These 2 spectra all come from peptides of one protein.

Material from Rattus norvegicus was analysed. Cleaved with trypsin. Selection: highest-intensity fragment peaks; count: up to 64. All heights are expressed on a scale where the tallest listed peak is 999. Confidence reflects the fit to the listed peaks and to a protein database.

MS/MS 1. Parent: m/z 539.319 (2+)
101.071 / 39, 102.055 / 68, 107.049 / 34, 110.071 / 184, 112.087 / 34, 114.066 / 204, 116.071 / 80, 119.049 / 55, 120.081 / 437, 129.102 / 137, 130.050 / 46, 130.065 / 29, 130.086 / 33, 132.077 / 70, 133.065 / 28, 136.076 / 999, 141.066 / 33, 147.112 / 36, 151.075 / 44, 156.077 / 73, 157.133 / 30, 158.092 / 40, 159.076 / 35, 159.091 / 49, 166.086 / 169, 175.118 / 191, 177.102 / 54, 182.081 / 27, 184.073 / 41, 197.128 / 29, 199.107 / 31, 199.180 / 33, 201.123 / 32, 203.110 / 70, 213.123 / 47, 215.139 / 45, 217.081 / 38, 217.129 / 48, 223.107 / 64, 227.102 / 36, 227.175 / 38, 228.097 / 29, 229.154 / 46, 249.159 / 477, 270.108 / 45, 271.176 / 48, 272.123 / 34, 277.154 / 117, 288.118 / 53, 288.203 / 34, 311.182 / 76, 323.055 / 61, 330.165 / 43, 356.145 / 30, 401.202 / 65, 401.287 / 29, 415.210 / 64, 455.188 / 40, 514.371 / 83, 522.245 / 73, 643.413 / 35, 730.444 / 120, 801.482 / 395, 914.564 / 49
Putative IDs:
* YLASEIIIR	very high
Assignments: 102.055 (imm(E)) | 112.087 (imm(R-NH3)) | 136.076 (imm(Y)) | 141.066 (int(AS-H2O)) | 158.092 (y1-NH3+) | 159.076 (int(AS)) | 175.118 (y1+) | 199.180 (int(II-CO)) | 217.081 (int(SE)) | 227.175 (int(II)) | 249.159 (a2+) | 270.108 (int(ASE-H2O)) | 271.176 (y2-NH3+) | 277.154 (b2+) | 288.118 (int(ASE)) | 288.203 (y2+) | 330.165 (int(SEI)) | 401.202 (int(LASE)) | 401.287 (y3+) | 514.371 (y4+) | 643.413 (y5+) | 730.444 (y6+) | 801.482 (y7+) | 914.564 (y8+)

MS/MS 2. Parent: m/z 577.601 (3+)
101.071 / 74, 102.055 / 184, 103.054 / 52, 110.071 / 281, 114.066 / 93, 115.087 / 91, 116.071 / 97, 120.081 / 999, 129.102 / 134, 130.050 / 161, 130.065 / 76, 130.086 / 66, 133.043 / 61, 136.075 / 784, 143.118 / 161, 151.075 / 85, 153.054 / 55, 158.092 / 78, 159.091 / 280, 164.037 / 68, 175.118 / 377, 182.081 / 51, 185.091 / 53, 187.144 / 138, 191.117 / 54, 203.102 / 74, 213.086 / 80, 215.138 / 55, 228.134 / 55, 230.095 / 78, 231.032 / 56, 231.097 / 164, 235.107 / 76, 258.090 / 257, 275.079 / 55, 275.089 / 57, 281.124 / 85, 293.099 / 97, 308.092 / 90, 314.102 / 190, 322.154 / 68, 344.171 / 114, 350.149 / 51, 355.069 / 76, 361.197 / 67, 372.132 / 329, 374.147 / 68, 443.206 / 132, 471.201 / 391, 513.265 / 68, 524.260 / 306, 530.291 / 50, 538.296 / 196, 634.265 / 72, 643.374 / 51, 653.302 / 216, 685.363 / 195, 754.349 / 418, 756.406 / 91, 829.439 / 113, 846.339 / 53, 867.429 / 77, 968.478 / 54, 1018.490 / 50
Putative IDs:
* PC[Carbamidomethyl]NVYETLTEYWR	very high
Assignments: 102.055 (imm(E)) | 133.043 (imm(C(cam))) | 136.075 (imm(Y)) | 158.092 (y1-NH3+) | 159.091 (imm(W)) | 175.118 (y1+) | 187.144 (int(TL-CO)) | 203.102 (int(ET-CO)) | 213.086 (int(ET-H2O)) | 215.138 (int(TL)) | 230.095 (a2+) | 231.097 (int(ET)) | 258.090 (b2+) | 275.079 (int(C[Carbamidomethyl]N)) | 322.154 (int(YW-CO)) | 344.171 (y2-NH3+) | 350.149 (int(YW)) | 361.197 (y2+) | 372.132 (b3+) | 374.147 (int(C[Carbamidomethyl]NV)) | 443.206 (a4+) | 471.201 (b4+) | 524.260 (y3+) | 634.265 (b5+) | 653.302 (y4+) | 754.349 (y5+) | 846.339 (b7-H2O+) | 867.429 (y6+) | 968.478 (y7+)

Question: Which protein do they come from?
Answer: Uromodulin (Umod, P27590).

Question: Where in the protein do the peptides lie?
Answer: PCNVYETLTEYWR (176-188), YLASEIIIR (410-418).

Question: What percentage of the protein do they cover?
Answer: Coverage by residue: 22 of 644 (3%).